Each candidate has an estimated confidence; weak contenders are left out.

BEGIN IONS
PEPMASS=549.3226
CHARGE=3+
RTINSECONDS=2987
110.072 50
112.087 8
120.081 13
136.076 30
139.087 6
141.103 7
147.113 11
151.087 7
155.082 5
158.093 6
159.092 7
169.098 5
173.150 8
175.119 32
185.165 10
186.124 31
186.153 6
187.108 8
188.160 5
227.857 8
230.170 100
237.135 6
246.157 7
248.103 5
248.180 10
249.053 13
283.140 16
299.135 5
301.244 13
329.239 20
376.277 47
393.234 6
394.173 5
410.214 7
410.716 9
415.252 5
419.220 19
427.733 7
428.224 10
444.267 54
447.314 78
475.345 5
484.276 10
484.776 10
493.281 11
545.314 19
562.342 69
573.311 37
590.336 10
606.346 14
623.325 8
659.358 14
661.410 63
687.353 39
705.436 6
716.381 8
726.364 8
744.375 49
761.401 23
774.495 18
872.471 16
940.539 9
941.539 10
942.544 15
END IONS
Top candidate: VDENGK(+229.16)IVDAK(+229.16)
Match confidence: 0.99
Chemical formula: C66[13C]8H126N16[15N]2O23 | Theoretical neutral mass: 1644.9452 Da | Precursor error: +0.4 ppm | Intensity explained: 40% | Bonds covered: 5 of 10 | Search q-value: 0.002 | Source protein: Iron-sulfur cluster assembly enzyme IscU (IscU, Q9VHK6) | Position in protein: 70-80 | Species: Drosophila melanogaster | Residues the ladder does not order: V1-K6
Marked peaks:
  376.277 y1 +K(+229.16)
  447.314 y2 +A
  562.342 y3 +D
  661.410 y4 +V
  774.495 y5 +I
  872.471 b6
  493.281 b7(2+) +I
  545.314 y3-17
  427.733 b6-18(2+)
  428.224 b6-17(2+)
  484.276 b7-18(2+)
  187.108 a2
  230.170 whole tag
  484.776 b7-18(2+) 13C

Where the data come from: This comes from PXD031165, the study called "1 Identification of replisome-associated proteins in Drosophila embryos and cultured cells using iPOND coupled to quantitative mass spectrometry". Source organism: Drosophila melanogaster. Conditions of this sample: extract: iPOND streptavidin pull-down of EdU-labelled nascent chromatin; multiplexed conditions: EdU pulse and thymidine chase replicates. Proteolysis: trypsin. Spectra were acquired by HCD fragmentation.